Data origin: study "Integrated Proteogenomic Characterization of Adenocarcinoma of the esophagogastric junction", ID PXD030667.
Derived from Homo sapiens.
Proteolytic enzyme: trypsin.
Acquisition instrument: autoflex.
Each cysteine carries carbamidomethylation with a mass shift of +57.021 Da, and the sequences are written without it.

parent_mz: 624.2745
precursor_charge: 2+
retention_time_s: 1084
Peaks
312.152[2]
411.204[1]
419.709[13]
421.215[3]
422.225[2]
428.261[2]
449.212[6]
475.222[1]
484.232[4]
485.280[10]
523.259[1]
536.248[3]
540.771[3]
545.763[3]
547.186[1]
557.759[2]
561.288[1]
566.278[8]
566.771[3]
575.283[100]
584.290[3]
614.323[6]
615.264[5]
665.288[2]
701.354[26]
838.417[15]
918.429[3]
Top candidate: S[Phospho]LEHSEGPVGR
Probability: 0.99
Modified residues: phosphorylation on S1
Formula: C48H79N16O21P
Monoisotopic mass: 1246.5343 Da
Mass error: +0.1 ppm
Backbone bonds with an ion: 7 of 10
Protein: Solute carrier family 38 member 10 (SLC38A10, Q9HBR0)
Observed mass: 1246.534 Da
Fragment assignments:
mz,ion
312.152,b3-H3PO4
411.204,y8-NH3^2+
419.709,y8^2+
428.261,y4
449.212,b4-H3PO4
475.222,y9-H2O^2+
484.232,y9^2+
485.280,y5
536.248,b5-H3PO4
540.771,y10^2+
547.186,b4
575.283,p-H3PO4^2+
614.323,y6
615.264,p-H2O^2+
665.288,b6-H3PO4
701.354,y7
838.417,y8
918.429,b9-H3PO4